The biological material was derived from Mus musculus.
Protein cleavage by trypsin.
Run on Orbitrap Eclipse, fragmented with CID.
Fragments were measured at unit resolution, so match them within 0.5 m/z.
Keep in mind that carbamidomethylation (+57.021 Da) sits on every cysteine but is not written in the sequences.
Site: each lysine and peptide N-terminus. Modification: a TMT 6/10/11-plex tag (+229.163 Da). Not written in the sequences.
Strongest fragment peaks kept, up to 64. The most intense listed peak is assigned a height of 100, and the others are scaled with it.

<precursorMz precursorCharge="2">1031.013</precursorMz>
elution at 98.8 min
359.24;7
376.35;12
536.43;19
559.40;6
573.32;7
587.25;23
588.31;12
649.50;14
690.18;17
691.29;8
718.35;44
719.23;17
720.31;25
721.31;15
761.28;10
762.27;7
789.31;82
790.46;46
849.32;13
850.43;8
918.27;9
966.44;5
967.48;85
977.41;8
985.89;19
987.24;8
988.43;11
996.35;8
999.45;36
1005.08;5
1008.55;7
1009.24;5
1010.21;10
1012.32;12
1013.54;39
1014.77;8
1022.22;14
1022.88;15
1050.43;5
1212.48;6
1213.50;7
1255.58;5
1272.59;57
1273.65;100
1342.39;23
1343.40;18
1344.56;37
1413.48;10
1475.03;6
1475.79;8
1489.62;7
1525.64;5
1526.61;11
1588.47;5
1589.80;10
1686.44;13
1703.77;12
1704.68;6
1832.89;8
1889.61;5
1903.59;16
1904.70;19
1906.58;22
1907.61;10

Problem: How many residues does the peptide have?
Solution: 13 residues long.

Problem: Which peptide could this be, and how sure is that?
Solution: ENNMAPYYEALCK
Confidence: 99%
Other possibilities: none in contention

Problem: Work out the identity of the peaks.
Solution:
789.31 b5
1272.59 y8
790.46 b5 13C
718.35 b4
720.31 y4
587.25 b3
536.43 y2
690.18 a4
719.23 b4 13C
1022.88 precursor-17^2+
649.50 y3
1022.22 precursor-18^2+
849.32 y5
376.35 y1
588.31 b3 13C
1012.32 y6
761.28 a5
850.43 y5 13C
559.40 a3
1212.48 b8
1525.64 b11
1588.47 y11
1255.58 y8-17

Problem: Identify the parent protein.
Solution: 26S proteasome non-ATPase regulatory subunit 6 (Psmd6, Q99JI4), residues 47 to 59.